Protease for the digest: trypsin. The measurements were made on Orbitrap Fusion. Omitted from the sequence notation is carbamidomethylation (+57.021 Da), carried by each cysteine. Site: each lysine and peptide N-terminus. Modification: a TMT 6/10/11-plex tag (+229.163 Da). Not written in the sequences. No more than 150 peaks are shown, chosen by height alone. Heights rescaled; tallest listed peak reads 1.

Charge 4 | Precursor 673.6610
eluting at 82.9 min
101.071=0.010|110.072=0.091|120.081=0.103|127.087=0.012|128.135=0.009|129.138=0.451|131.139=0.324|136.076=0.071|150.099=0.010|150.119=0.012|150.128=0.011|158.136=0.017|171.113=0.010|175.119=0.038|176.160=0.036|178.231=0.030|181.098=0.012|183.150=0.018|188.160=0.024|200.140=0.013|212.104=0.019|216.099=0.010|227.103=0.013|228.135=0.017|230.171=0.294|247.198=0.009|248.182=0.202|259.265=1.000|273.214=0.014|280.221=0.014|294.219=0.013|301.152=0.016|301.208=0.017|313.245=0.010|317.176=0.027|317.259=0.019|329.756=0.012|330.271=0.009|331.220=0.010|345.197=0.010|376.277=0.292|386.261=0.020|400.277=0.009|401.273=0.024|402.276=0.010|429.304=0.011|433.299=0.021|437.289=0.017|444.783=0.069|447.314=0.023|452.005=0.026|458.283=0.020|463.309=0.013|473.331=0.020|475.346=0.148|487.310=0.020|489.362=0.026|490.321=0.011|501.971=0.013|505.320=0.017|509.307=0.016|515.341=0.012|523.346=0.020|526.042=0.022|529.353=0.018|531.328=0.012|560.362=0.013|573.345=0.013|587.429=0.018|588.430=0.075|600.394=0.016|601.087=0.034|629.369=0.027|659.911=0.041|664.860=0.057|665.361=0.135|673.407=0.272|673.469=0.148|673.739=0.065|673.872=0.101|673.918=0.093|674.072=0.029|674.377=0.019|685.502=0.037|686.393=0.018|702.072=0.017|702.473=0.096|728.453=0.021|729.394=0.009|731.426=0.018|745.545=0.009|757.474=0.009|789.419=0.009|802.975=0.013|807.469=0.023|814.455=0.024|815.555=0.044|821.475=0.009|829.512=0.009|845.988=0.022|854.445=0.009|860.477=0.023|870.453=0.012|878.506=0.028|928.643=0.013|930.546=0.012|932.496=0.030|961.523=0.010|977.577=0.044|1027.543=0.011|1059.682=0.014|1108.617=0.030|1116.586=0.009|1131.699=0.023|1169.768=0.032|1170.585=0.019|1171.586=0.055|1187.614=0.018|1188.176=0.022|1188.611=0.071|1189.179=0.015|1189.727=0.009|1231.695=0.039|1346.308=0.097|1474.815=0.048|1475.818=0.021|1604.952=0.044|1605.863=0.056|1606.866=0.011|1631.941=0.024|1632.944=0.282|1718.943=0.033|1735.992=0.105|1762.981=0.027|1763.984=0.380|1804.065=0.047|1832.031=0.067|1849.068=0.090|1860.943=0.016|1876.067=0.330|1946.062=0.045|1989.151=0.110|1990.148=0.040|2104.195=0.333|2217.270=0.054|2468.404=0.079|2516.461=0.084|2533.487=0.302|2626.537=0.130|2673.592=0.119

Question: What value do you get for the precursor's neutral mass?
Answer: The expression (m/z − 1.00728) × 4 evaluates to 2690.615 Da.

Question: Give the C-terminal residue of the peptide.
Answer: K (lysine).

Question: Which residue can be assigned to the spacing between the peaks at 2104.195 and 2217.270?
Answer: A gap of 113.075 fits leucine or isoleucine (L/I), residue mass 113.084.

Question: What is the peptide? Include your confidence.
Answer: KVSDEEKEMLLNLVK (prob. 99%)

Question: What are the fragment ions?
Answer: 376.277 [y1], 475.346 [y2], 588.430 [y3], 702.473 [y4], 815.555 [y5], 928.643 [y6], 1059.682 [y7], 1804.065 [y11], 587.429 [b1], 294.219 [b1(2+)], 444.783 [b4(2+)], 509.307 [b5(2+)], 501.971 [b7(3+)], 1632.944 [b8], 1763.984 [b9], 2104.195 [b12], 702.072 [b12(3+)], 2217.270 [b13], 1604.952 [a8], 1735.992 [a9], 1346.308 [prec(2+)], 230.171 [whole tag], 128.135 [tag reporter], 129.138 [tag reporter], 131.139 [tag reporter]

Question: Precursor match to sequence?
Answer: Referenced to the computed m/z of 673.6589, the error is +3.2 ppm.

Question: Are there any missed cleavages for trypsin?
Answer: Yes; the enzyme missed 2, after K1 and K7.